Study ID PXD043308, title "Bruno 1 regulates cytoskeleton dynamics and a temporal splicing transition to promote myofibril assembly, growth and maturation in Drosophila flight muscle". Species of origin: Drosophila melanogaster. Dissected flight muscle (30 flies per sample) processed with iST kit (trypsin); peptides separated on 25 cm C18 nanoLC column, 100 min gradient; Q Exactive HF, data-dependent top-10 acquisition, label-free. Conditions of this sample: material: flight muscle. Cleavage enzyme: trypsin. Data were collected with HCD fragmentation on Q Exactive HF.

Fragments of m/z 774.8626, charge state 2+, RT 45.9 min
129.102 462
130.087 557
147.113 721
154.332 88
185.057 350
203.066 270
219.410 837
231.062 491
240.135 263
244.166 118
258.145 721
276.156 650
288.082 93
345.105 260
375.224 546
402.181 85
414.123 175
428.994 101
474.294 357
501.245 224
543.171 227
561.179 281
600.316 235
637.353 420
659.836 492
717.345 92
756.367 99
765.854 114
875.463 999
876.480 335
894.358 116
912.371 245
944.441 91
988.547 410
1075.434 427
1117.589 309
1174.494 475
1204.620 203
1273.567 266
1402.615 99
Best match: DDGGSEITHYVVEK (prob. 99%)
Modified residues: none | Calculated mass: 1547.7104 Da | Matched intensity: 81% | Backbone bonds with an ion: 12 of 13 | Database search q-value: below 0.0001 | Source protein: Bent, isoform F (bt, D1YSG0) | Residues: 5396-5409 | Residues whose order the peaks leave open: T8-H9
Matched peaks: y1 (147.113), y2 (276.156), y3 (375.224), y4 (474.294), y5 (637.353), y7 (875.463), y8 (988.547), y9 (1117.589), y10 (1204.620), y12 2+ (659.836), y13 2+ (717.345), b2 (231.062), b3 (288.082), b4 (345.105), b6 (561.179), b9 (912.371), b10 (1075.434), b11 (1174.494), b12 (1273.567), b13 (1402.615), y1-H2O (129.102), y1-NH3 (130.087), y2-H2O (258.145), b5-H2O (414.123), b6-H2O (543.171), b9-H2O (894.358), a2 (203.066), parent-H2O 2+ (765.854), internal-THY (402.181), internal-THYV (501.245)